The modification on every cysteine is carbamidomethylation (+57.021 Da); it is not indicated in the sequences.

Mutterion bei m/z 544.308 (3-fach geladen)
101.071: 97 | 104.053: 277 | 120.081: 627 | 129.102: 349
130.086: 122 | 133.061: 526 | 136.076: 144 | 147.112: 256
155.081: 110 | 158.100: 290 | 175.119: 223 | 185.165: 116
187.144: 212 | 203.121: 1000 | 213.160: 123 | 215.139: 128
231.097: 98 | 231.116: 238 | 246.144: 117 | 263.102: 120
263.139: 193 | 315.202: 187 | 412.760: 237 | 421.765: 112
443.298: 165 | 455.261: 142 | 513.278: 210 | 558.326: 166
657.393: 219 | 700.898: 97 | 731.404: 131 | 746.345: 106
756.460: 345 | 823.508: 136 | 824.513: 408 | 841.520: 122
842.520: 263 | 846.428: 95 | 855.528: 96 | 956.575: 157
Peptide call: MVLTTETVVVDKPAK
Probability correct: 0.99
PTMs: none
Share of listed intensity explained: 42%
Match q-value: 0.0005
Observed mass: 1629.902 Da
Interpreted peaks: immonium M (104.053), y1-H2O (129.102), y1-NH3 (130.086), y1 (147.112), a2 (203.121), b2 (231.116), y3 (315.202), y4 (443.298), y5 (558.326), y6 (657.393), y13++ (700.898), y7 (756.460), y8 (855.528), y9 (956.575)

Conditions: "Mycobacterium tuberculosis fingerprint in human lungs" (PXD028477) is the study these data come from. Species in the dataset: Homo sapiens and Mycobacterium tuberculosis H37Rv. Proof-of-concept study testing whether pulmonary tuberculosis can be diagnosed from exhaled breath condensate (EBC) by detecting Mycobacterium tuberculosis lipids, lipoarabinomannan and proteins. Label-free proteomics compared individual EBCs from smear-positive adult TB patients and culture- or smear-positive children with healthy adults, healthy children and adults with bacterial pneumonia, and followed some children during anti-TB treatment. Cleaved with trypsin. Which instrument? Q Exactive HF-X.